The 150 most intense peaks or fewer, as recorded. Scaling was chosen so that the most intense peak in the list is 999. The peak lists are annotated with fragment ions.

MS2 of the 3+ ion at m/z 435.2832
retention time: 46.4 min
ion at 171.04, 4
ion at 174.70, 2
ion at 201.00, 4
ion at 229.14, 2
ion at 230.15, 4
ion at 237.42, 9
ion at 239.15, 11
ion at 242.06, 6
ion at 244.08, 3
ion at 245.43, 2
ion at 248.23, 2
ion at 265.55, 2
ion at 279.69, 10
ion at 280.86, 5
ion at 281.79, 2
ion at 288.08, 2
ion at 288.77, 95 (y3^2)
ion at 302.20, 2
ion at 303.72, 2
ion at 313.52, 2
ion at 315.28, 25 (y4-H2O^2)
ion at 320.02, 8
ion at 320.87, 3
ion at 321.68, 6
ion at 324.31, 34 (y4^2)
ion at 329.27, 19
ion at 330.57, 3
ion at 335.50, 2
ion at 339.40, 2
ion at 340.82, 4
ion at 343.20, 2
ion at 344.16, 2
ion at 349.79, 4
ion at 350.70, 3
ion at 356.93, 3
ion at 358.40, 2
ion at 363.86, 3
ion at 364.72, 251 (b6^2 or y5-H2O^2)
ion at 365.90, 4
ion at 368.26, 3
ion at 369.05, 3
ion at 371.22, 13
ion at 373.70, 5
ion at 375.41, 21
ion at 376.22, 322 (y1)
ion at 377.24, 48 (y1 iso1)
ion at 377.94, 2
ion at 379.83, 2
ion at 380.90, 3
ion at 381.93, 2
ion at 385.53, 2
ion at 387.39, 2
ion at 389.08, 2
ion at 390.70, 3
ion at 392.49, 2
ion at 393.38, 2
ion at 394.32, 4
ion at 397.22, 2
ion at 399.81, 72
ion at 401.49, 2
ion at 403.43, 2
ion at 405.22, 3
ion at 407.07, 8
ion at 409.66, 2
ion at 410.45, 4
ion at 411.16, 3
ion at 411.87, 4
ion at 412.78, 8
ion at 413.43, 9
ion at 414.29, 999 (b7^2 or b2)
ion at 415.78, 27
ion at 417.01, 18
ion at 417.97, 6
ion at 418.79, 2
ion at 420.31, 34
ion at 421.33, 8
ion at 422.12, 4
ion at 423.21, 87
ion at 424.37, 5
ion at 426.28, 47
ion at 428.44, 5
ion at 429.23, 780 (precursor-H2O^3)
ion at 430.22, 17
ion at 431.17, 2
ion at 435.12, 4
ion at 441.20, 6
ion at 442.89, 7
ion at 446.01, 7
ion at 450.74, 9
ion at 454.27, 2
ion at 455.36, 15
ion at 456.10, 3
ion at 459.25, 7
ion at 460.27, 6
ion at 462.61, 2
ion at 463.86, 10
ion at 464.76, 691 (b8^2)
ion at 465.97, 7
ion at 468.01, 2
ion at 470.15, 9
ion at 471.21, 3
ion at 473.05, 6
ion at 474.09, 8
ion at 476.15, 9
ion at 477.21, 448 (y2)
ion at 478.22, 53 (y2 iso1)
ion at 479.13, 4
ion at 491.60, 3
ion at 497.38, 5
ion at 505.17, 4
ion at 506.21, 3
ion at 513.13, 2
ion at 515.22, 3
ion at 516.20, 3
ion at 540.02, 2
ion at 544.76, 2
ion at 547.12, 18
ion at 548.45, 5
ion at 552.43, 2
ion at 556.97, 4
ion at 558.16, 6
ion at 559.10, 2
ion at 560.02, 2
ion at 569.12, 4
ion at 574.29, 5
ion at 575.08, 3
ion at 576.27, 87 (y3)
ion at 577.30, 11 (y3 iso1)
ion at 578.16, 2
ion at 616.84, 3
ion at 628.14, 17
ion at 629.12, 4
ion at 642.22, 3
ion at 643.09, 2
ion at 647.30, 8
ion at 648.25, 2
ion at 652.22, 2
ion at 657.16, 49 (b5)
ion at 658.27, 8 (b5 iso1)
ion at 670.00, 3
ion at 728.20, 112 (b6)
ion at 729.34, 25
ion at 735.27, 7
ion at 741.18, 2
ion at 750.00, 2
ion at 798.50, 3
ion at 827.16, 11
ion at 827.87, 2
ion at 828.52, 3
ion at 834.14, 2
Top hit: [+229.1629]-ALGSVAVTK[+229.1629] (confidence 99%)
Modifications: a TMT 6/10/11-plex tag on the N-terminus and a TMT 6/10/11-plex tag on K9; Elemental formula: C53[13C]8H108N12[15N]2O16; Calculated mass: 1302.8277 Da; Intensity explained: 82%; Backbone bonds with an ion: 4 of 8; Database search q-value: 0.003; Source protein: Transgelin-3 (Tagln3, Q9R1Q8); Location: 131-139; Organism: Mus musculus; Neutral mass: 1302.828 Da; Residues whose order the peaks leave open: A1-V5

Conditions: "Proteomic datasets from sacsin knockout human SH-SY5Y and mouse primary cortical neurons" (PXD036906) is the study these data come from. In terms of species, the sample is from Mus musculus. The proteins had been digested by trypsin. Frag. method: CID. The fragment scans are low resolution (about ±0.5 m/z).